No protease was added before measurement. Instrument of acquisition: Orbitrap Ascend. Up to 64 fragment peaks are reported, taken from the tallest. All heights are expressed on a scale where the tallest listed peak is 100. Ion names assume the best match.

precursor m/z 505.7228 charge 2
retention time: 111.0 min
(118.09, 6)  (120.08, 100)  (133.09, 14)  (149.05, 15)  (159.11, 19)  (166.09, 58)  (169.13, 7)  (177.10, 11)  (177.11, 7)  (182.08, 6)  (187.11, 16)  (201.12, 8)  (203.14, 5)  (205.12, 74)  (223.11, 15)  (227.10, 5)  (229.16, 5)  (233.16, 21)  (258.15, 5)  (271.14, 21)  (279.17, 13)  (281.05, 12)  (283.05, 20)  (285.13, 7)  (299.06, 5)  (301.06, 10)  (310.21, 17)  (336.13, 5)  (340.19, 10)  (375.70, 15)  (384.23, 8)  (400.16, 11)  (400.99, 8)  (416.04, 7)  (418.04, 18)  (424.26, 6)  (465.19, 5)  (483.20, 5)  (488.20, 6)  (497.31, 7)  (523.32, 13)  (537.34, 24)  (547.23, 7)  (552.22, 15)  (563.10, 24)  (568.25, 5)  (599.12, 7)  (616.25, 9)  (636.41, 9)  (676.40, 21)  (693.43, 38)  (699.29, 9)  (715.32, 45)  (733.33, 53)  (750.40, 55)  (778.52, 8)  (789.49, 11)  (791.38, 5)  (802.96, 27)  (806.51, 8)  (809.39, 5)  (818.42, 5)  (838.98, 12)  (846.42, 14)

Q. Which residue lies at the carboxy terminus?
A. F, that is, phenylalanine.

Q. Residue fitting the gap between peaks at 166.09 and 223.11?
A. That is a gap of 57.02, so it matches glycine (G) (residue mass 57.02).

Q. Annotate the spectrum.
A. 166.09 y1 | 223.11 y2 | 336.13 b3 | 483.20 b4 | 465.19 b4-H2O | 552.22 b5-H2O | 699.29 b6-H2O | 120.08 immonium F

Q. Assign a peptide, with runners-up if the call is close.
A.
1) [-17.0265]-QHSFSFAGF: 98%